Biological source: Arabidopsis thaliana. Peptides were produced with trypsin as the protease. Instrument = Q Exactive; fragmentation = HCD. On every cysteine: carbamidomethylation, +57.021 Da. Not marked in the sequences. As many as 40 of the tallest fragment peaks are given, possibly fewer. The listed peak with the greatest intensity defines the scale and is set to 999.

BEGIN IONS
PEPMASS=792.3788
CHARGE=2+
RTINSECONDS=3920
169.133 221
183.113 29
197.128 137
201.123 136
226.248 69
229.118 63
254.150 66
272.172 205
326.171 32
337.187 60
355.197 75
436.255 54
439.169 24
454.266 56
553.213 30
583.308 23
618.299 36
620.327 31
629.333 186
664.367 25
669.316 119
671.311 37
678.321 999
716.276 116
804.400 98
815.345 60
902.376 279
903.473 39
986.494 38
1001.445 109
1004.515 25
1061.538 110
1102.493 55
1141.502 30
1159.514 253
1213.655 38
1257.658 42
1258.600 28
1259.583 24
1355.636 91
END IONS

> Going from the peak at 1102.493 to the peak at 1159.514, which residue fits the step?
Difference 57.021, in line with glycine (G) (residue mass 57.021).

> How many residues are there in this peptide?
Peptide length = 14 residues.

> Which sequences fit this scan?
EVPVGTVSVYNS(ph)PR, confident, 99%

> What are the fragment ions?
m/z 169.13: int(VP-CO)
m/z 197.13: int(VP)
m/z 201.12: a2+
m/z 229.12: b2+
m/z 254.15: int(PVG)
m/z 272.17: y2+
m/z 326.17: b3+
m/z 355.20: int(PVGT)
m/z 439.17: y3+
m/z 454.27: int(PVGTV)
m/z 553.21: y4+
m/z 583.31: b6+
m/z 618.30: y5-H3PO4+
m/z 629.33: y12-H3PO4++
m/z 664.37: b7-H2O+
m/z 669.32: y12-H2O++
m/z 678.32: y12++
m/z 716.28: y5+
m/z 804.40: y7-H3PO4+
m/z 815.35: y6+
m/z 902.38: y7+
m/z 903.47: y8-H3PO4+
m/z 1001.45: y8+
m/z 1004.52: y9-H3PO4+
m/z 1061.54: y10-H3PO4+
m/z 1102.49: y9+
m/z 1141.50: y10-H2O+
m/z 1159.51: y10+
m/z 1257.66: y12-H3PO4+
m/z 1355.64: y12+

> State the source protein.
Phospholipase D gamma 1 (PLDGAMMA1, Q9T053), residues 669 to 682; it is shared, with other genes numbering 2.

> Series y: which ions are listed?
y2, y3, y4, y5, y6, y7, y8, y9, y10 and y12.

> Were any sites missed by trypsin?
Count: 0.